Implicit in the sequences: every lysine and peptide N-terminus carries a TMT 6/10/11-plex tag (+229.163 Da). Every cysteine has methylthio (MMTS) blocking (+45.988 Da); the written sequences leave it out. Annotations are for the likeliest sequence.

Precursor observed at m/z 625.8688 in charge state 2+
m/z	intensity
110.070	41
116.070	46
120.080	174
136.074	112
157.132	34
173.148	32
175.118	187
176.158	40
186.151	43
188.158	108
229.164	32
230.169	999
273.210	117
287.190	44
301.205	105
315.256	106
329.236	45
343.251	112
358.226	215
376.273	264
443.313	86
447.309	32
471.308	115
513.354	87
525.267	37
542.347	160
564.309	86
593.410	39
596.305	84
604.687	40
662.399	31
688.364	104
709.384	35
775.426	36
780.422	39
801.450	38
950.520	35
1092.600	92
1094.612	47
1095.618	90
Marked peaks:
230.169: cleaved tag
273.210: a1
301.205: b1
376.273: y1
443.313: a3
471.308: b3
542.347: b4
709.384: y3
780.422: y4
950.520: y6
Putative peptide: ALGAM(+15.99)WK
Confidence in the match: moderate, 80%
Alternative assignments: ALIQCAK [very low, 10%]

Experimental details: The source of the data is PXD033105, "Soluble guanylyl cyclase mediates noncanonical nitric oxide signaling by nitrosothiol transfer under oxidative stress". Species in the dataset: Mus musculus and Rattus norvegicus. The digestion used trypsin. Measurements were performed with Q Exactive HF as the instrument.